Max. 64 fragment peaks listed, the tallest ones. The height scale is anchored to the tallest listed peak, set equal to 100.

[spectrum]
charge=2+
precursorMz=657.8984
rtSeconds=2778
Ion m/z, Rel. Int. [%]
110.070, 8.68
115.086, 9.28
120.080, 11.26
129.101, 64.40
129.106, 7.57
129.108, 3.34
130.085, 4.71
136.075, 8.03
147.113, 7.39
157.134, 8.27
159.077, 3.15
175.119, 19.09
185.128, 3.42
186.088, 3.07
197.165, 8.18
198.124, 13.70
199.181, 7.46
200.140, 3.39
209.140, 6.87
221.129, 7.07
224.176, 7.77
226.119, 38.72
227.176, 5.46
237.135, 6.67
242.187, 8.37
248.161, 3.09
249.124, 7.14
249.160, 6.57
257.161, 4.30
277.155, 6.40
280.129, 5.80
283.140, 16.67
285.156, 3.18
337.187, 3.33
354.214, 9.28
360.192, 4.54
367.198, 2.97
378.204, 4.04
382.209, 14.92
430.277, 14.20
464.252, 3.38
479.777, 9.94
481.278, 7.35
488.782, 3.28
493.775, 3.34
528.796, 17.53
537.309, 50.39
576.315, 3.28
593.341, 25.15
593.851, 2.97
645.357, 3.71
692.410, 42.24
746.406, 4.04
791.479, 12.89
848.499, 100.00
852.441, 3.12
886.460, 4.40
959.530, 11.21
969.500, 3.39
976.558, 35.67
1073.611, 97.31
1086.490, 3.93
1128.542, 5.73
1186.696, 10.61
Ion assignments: 175.119 -> y1 +R; 430.277 -> y4 +GVV; 593.341 -> y5 +Y; 692.410 -> y6 +V; 791.479 -> y7 +V; 848.499 -> y8 +G; 976.558 -> y9 +Q; 488.782 -> y9++; 1073.611 -> y10 +P; 537.309 -> y10++; 1186.696 -> y11 +L; 593.851 -> y11++; 242.187 -> b2 +KL; 257.161 -> y2-NH3; 576.315 -> y5-NH3; 959.530 -> y9-NH3; 528.796 -> y10-NH3++; 224.176 -> b2-H2O; 186.088 -> int. QG; 198.124 -> int. PQ-CO; 226.119 -> int. PQ; 283.140 -> int. PQG; 285.156 -> int. QGV; 382.209 -> int. PQGV; 481.278 -> int. PQGVV; 136.075 -> Imm-Y
ID: KLPQGVVYGVVR, confident, 99%
Mods: none | Theoretical neutral mass: 1313.7820 Da | Source protein: Myocardial zonula adherens protein (MYZAP, P0CAP1) | Residues: 66-77 | Taxon: Homo sapiens | Precursor neutral mass: 1313.782 Da | Order taken from the database: G9-V11

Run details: The biological source of the sample is Homo sapiens. Experimental condition: clinical group: histologically normal; time: adult; material: urinary bladder; extract: basic reversed-phase peptide fractionation; method: basic reversed-phase fractionation, LTQ Orbitrap Elite; fraction: 15. Digestion of the proteins employed trypsin. Ion dissociation was performed by HCD.